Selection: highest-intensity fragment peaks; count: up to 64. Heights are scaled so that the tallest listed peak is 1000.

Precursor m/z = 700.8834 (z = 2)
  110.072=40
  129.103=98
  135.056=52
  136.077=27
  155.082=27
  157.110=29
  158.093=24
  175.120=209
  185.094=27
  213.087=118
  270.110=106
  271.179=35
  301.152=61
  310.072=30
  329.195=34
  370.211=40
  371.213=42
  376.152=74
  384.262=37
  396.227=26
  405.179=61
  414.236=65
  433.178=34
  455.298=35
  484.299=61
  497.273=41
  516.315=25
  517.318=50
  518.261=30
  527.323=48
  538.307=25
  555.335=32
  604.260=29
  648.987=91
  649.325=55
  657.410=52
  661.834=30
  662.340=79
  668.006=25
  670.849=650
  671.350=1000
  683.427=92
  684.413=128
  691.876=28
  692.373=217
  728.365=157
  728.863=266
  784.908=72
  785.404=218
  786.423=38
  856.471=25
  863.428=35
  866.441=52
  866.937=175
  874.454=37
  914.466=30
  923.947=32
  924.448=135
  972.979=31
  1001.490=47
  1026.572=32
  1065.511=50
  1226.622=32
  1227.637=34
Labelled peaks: y1 +R (175.12), y8 (874.45), b9 (1026.57), b11 +AE (1226.62), y1-H2O (157.11), y1-NH3 (158.09), y11-NH3 (1227.64), precursor-H2O^2+ (691.88), precursor-NH3^2+ (692.37)
Interpretation: RLQELGLSEAER (prob. 0.90)
Modified residues: none
Formula: C58H101N19O21
Calculated monoisotopic mass: 1399.7419 Da
Matched intensity: 11%
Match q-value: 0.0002
From protein: DNA repair protein RecN (DEACI_2525, A0A8S0XY97)
Order not shown by the fragments: R1-E4, L5-E9, A10-E11

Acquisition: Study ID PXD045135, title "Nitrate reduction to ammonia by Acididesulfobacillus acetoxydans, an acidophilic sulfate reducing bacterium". The analysed material came from Acididesulfobacillus acetoxydans. Experimental condition: strain: DSM 29876; material: cells; medium: anoxic basal medium with glycerol and yeast extract; time: mid-exponential phase; treatment: sulfate as electron acceptor (20 mM sulfate). The digesting enzyme was trypsin. Measured on Orbitrap Exploris 480 (HCD).